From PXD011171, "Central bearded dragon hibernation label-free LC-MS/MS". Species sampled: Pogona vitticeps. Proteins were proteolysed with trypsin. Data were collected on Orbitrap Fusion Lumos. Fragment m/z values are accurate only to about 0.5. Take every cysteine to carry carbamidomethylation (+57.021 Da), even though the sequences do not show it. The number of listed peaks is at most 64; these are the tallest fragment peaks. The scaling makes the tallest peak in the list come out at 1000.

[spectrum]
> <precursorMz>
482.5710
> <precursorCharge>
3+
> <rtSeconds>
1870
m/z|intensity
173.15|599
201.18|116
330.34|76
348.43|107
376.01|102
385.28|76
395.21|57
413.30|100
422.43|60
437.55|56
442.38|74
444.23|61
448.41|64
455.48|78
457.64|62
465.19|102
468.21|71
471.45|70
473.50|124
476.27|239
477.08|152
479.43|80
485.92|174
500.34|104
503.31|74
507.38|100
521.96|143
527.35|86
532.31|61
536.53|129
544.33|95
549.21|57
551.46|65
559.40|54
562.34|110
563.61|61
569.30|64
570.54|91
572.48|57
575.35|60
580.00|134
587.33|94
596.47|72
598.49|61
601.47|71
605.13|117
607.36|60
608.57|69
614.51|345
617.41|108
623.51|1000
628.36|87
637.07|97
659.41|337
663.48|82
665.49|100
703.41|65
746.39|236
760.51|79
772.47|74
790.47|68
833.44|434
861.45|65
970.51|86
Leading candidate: SLSSTHSSPSVNSR
Confidence in the match: 99%
Modifications: none
Chemical formula: C57H96N20O24
Theoretical neutral mass: 1444.6906 Da
Error: +0.4 ppm
Matched intensity: 51%
Protein match: Centrosomal protein of 170 kDa isoform X3 (CEP170, A0ABM5FUV3)
Protein positions: 1279-1292
Taxon: Pogona vitticeps
Precursor neutral mass: 1444.691 Da
Order not shown by the fragments: S1-L2, S10-R14
Assigned peaks:
mz,ion
173.15,a2
201.18,b2
330.34,y6++
476.27,b5
485.92,y9++
536.53,y10++
544.33,y5-H2O
562.34,y5
580.00,y11++
614.51,y12-H2O++
623.51,y12++
659.41,y6
746.39,y7
833.44,y8
970.51,y9